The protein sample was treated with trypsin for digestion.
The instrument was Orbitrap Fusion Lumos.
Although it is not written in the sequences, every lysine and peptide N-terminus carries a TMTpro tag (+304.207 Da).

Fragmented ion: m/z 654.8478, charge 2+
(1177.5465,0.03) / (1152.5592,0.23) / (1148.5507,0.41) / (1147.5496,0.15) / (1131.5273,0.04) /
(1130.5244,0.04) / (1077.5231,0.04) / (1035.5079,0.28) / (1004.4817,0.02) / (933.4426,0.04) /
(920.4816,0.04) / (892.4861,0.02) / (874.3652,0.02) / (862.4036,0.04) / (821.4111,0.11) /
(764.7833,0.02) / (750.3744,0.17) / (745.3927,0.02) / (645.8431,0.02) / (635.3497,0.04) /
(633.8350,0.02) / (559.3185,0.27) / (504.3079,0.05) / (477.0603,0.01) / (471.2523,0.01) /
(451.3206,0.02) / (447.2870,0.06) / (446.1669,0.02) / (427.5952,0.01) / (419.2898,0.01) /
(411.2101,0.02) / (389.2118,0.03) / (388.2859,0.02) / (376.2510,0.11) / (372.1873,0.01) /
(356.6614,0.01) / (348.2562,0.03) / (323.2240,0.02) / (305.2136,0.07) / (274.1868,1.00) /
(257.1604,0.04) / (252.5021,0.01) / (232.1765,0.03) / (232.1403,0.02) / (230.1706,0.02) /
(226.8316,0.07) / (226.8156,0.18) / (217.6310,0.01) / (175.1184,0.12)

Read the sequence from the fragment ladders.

From precursor m/z 654.8478 and charge 2+, the neutral mass comes to 1307.681 Da.

y series, reading in from the C-terminus, initial value water plus a proton (19.018):
y1 175.1184: +156.1006 = R
y2 274.1868: +99.0684 = V
y3 389.2118: +115.0250 = D
y5 559.3185: +170.1067 = maybe A + V, or G + L/I; order not shown
y 862.4036: +303.0851 = an unresolved gap
y 933.4426: +71.0390 = A
Interval from the last y ion to the full peptide (MH+): 375.25 = A with the terminal +304.21

b series from the N-terminal end, starting value H+ (1.007):
b1 376.2510: +375.2437 = A with the terminal +304.21
b2 447.2870: +71.0360 = A
b3 504.3079: +57.0209 = G
b4 635.3497: +131.0418 = M
b5 750.3744: +115.0247 = D
b6 821.4111: +71.0367 = A
b7 920.4816: +99.0705 = V
b8 1035.5079: +115.0263 = D
Interval from the last b ion to the full peptide (MH+ less H2O): 255.17 = maybe R + V; order not shown

Peptide matched to the spectrum: AAGMDAVDVR, computed mass 1307.683 Da.

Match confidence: confident, 99%
Fragment assignments: 175.1184 (y1) | 274.1868 (y2) | 389.2118 (y3) | 559.3185 (y5) | 862.4036 (y8) | 933.4426 (y9) | 376.2510 (b1) | 447.2870 (b2) | 504.3079 (b3) | 635.3497 (b4) | 750.3744 (b5) | 821.4111 (b6) | 920.4816 (b7) | 1035.5079 (b8) | 257.1604 (y2-NH3) | 372.1873 (y3-NH3) | 471.2523 (y4-NH3) | 348.2562 (a1) | 419.2898 (a2) | 892.4861 (a7) | 645.8431 (prec-H2O²⁺) | 305.2136 (intact tag)